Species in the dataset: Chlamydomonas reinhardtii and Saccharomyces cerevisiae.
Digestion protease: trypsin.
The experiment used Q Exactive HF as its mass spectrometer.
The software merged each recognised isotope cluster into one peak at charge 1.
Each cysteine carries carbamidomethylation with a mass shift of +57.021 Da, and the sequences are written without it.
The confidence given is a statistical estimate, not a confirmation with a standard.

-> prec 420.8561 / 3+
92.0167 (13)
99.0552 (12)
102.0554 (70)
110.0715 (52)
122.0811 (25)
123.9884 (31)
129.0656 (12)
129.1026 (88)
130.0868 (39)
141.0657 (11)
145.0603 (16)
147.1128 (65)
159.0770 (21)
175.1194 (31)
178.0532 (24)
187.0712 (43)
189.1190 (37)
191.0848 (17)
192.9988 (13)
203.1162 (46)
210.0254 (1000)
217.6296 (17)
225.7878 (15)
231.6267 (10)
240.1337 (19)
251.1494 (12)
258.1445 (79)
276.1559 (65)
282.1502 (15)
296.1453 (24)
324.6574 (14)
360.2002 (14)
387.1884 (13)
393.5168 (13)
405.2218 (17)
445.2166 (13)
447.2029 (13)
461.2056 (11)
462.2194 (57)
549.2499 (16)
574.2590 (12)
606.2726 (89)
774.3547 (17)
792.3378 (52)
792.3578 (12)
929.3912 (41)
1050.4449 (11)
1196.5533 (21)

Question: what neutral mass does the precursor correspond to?
Subtract 1.00728 from the m/z and multiply the result by 3: 1259.546 Da.

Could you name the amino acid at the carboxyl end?
Residue: lysine (K).

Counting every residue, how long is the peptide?
12 residues long.

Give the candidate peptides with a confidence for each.
M(+15.99)ALHGEGSGEEK
Estimated probability: 95%

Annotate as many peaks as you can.
  102.0554 immonium E
  110.0715 immonium H
  129.1026 y1-H2O+
  130.0868 y1-NH3+
  147.1128 y1+
  191.0848 a2+
  258.1445 y2-H2O+
  276.1559 y2+
  387.1884 y3-H2O+
  405.2218 b4-CH4SO+
  462.2194 y4+
  549.2499 y5+
  606.2726 y6+
  792.3378 y8+
  792.3578 b9-CH4SO+
  929.3912 y9+
  1050.4449 b11-CH4SO+

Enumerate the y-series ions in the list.
y1, y2, y4, y5, y6, y8 and y9.

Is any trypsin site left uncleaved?
Missed cleavages: none.

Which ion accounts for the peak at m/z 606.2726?
That peak, m/z 606.2726, is y6+: the last 6 residues (GSGEEK), charge 1+.

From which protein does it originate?
Small ribosomal subunit protein eS1B (RPS1B, P23248, Saccharomyces cerevisiae), residues 229 to 240; it is shared, with other genes numbering 1.